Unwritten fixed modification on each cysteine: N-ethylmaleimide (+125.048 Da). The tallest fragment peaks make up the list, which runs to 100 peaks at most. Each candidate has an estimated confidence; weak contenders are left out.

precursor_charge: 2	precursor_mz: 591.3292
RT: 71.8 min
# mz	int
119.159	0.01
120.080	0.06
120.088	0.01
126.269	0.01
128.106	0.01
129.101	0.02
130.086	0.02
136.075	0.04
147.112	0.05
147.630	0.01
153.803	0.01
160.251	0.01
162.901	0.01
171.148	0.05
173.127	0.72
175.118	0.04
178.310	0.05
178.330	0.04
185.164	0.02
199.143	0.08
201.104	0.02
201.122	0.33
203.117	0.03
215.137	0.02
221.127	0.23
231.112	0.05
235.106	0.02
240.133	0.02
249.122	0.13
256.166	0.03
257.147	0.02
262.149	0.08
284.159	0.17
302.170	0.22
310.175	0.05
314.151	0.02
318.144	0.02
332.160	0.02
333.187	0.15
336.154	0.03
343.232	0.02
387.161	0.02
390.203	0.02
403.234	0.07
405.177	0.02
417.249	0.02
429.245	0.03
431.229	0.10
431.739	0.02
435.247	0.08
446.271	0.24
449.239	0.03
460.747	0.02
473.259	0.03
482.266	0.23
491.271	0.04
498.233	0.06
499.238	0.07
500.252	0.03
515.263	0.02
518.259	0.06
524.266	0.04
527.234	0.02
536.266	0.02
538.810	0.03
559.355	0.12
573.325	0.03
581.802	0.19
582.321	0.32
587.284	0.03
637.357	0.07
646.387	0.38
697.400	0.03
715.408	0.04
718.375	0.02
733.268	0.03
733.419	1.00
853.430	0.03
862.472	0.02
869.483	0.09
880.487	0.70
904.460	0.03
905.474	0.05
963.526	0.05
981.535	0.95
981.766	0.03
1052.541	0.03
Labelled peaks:
y1 +R 175.118
y2 +S 262.149
y3 +A 333.187
y4 +L 446.271
y5 +I 559.355
y6 +S 646.387
y7 +S 733.419
y8 +F 880.487
y9 +T 981.535
y9++ 491.271
b2 +SL 201.122
b3 +T 302.170
b4 +F 449.239
b5 +S 536.266
y4-NH3 429.245
y7-H2O 715.408
y8-H2O 862.472
y8-H2O++ 431.739
y9-H2O 963.526
y9-H2O++ 482.266
y10-H2O++ 538.810
b3-H2O 284.159
b4-H2O 431.229
b5-H2O 518.259
b7-H2O 718.375
a2 173.127
parent-H2O++ 582.321
int LT 215.137
int TF-CO 221.127
int TF-H2O 231.112
int FS 235.106
int TF 249.122
int TFS-H2O 318.144
int TFS 336.154
F immonium 120.080
First choice: SLTFSSILASR
Probability: 99%
Modifications: none
Monoisotopic mass: 1180.6452 Da
Explained intensity: 78%
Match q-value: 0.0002
Neutral mass: 1180.644 Da
Residues whose order the peaks leave open: S1-L2

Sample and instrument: Species listed for the study: Yarrowia lipolytica and Rhodotorula toruloides. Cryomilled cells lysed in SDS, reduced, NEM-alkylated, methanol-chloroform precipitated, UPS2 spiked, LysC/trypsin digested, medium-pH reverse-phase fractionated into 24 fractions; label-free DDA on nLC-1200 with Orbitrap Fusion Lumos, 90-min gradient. The sample: strain: IFO0880; material: cells; method: label-free data-dependent acquisition, Orbitrap Fusion Lumos. Protein digestion was performed with trypsin. The method of fragmentation was HCD.